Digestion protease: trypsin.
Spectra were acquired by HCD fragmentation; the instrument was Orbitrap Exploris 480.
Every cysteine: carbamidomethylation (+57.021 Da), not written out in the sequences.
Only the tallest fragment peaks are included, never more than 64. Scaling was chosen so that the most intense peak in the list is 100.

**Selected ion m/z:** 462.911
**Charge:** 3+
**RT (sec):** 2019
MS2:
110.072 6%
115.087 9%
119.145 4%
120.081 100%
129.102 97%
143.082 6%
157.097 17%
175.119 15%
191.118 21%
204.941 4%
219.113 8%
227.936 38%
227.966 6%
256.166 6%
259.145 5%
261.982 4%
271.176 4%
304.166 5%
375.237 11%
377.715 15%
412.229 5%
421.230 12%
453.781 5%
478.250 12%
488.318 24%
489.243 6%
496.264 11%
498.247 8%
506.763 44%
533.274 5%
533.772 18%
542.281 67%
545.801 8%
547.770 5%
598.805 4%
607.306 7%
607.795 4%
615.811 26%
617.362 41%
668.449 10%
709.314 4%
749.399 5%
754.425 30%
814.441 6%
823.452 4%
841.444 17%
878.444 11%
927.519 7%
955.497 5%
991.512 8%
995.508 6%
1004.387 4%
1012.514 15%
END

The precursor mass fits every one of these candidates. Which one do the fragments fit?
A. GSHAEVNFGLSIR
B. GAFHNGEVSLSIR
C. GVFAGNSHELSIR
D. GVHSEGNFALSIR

C. b and y ions matched in the spectrum: 3 for A, 3 for B, 15 for C and 5 for D.

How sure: 99%
Assigned peaks: imm(F) at 120.081; a2 at 129.102; y10++ at 542.281; y9++ at 506.763; y5 at 617.362; y6 at 754.425; y11++ at 615.811; y4 at 488.318; int FA-CO at 191.118; y10-NH3++ at 533.772; b2 at 157.097; y9 at 1012.514; y1 at 175.119; y6++ at 377.715; y8++ at 478.250; y7++ at 421.230; y3 at 375.237; int FA at 219.113; y9-NH3++ at 498.247; y11-NH3++ at 607.306; imm(H) at 110.072; y10-H2O++ at 533.274; b3 at 304.166; y8 at 955.497; y7-H2O++ at 412.229; y2-NH3 at 271.176